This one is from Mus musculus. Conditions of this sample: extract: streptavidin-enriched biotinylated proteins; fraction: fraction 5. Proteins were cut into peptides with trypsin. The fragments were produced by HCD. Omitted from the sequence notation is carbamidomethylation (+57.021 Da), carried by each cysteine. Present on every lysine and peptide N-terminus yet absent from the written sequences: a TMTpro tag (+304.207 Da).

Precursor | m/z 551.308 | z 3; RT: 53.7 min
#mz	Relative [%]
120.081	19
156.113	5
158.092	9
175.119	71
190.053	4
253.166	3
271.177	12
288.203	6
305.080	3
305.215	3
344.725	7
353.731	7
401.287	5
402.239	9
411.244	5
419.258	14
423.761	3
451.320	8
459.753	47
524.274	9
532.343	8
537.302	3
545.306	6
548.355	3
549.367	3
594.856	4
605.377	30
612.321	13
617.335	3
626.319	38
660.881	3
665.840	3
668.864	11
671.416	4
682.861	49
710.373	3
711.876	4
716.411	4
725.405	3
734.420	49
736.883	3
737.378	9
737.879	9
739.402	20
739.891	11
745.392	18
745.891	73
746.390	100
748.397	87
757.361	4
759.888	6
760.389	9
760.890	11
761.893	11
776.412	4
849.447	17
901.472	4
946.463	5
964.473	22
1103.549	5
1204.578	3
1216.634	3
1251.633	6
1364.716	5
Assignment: NLRDDEGFIIR [high]
Molecular formula: C66[13C]7H119N19[15N]2O22
Calculated monoisotopic mass: 1650.9014 Da
Bonds covered: 10 of 10
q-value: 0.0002
Organism: Mus musculus
Neutral mass: 1650.902 Da
Stretches of unproven order: none
What each peak is: [(120.08, "imm F"), (158.09, "y1-NH3"), (175.12, "y1"), (271.18, "y2-NH3"), (288.20, "y2"), (305.22, "intact tag"), (344.73, "b3^2"), (401.29, "y3"), (402.24, "b4^2"), (419.26, "b1"), (459.75, "b5^2"), (524.27, "b6^2"), (532.34, "b2"), (545.31, "p-H2O^3"), (548.36, "y4"), (605.38, "y5"), (617.34, "y10^2"), (626.32, "b8^2"), (671.42, "b3-NH3"), (682.86, "b9^2"), (716.41, "y6-H2O"), (734.42, "y6"), (739.40, "b10^2"), (849.45, "y7"), (901.47, "b5-NH3"), (946.46, "y8-H2O"), (964.47, "y8"), (1103.55, "y9-NH3"), (1216.63, "y10-NH3"), (1251.63, "b8"), (1364.72, "b9")]